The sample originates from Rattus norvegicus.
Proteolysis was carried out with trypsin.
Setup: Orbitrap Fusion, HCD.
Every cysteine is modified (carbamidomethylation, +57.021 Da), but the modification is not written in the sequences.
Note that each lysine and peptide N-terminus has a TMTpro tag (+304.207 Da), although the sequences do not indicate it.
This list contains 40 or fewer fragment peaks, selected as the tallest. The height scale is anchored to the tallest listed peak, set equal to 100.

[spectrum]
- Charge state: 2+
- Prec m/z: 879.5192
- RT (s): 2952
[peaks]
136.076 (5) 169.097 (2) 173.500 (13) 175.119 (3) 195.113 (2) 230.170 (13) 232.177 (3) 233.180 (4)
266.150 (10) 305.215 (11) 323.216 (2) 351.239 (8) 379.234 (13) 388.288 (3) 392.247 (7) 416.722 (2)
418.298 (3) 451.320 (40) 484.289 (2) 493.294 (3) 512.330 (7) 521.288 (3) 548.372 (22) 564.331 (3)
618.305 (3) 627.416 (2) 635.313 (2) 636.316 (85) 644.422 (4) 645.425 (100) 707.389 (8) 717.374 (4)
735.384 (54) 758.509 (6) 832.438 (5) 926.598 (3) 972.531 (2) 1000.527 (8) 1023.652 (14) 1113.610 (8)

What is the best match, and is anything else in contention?
#1 SEDVPPALPPK (confident)

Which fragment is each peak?
PA internal: 169.097
PP internal: 195.113
PPA internal: 266.150
intact tag: 305.215
PPAL internal: 379.234
b1: 392.247
y1: 451.320
a2: 493.294
y7(2+): 512.330
b2: 521.288
y2: 548.372
b3-18: 618.305
y3-18: 627.416
b3: 636.316
y3: 645.425
a4: 707.389
b4-18: 717.374
b4: 735.384
y4: 758.509
b5: 832.438
y6: 926.598
a7: 972.531
b7: 1000.527
y7: 1023.652
b8: 1113.610

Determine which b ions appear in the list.
b1, b2, b3, b4, b5, b7 and b8.

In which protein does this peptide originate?
Epidermal growth factor receptor pathway substrate 15 (Eps15, A0A8I5YC99), residues 801 to 811.

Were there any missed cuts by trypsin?
Missed cleavages: none.